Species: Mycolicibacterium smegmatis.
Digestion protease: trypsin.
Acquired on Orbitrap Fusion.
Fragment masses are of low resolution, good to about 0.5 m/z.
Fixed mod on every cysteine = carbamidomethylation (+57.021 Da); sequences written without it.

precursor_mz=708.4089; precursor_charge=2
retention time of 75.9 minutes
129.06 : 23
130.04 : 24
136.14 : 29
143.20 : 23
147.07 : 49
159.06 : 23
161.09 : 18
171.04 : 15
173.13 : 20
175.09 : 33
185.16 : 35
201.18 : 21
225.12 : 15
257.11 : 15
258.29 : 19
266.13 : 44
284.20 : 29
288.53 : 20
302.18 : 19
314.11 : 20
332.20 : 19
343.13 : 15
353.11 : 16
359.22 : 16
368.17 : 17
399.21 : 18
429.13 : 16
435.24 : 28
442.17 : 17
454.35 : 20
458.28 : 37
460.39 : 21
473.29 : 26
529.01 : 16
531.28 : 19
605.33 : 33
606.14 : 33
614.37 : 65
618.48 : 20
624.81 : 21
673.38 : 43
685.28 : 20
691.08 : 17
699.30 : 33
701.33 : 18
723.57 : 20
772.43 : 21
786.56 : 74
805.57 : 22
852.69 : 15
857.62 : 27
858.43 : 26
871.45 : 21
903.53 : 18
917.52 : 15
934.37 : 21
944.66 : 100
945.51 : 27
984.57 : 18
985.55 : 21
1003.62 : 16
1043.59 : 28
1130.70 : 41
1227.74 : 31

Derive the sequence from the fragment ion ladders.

With a charge of 2+, the precursor at m/z 708.4089 amounts to 1414.803 Da as a neutral molecule.

The y series is read from the C-terminus and starts from water plus a proton (19.018):
y1 147.07: +128.05 = K/Q
y3 359.22: +212.15 = a gap consistent with D + P, or L/I + V
y? 473.29: +114.07 = a mass that would fit N, or G + G
y? 673.38: +200.09 = a gap consistent with A + E, or L/I + S, or T + V
y? 786.56: +113.18 = L/I
y? 857.62: +71.06 = A
y? 944.66: +87.04 = S
y? 1043.59: +98.93 = V
y? 1130.70: +87.11 = S
y? 1227.74: +97.04 = P
The gap from the last y ion to the whole peptide (MH+) is 188.07, which corresponds to a gap consistent with G + M, or S + T

Combined: (188.07 Da)PSVSAL(200.09 Da)(114.07 Da)(212.15 Da)(K/Q). These steps give only the mass of each gap. Any L could be I.

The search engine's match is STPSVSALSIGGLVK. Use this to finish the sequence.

188.07: ST, 188.080 by calculation
200.09: SI, 200.116 by calculation
114.07: GG, 114.043 by calculation
212.15: LV, 212.152 by calculation
The whole peptide comes to 1414.803 Da, against 1414.803 measured.

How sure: near certain, 99%
Peak identities:
| m/z | ion |
|---|---|
| 129.06 | y1-H2O |
| 147.07 | y1 |
| 161.09 | a2 |
| 171.04 | b2-H2O |
| 258.29 | a3 |
| 359.22 | y3 |
| 473.29 | y5 |
| 531.28 | a6 |
| 614.37 | y13^2+ |
| 673.38 | y7 |
| 699.30 | precursor-H2O^2+ |
| 786.56 | y8 |
| 857.62 | y9 |
| 944.66 | y10 |
| 945.51 | y10 13C |
| 1043.59 | y11 |
| 1130.70 | y12 |
| 1227.74 | y13 |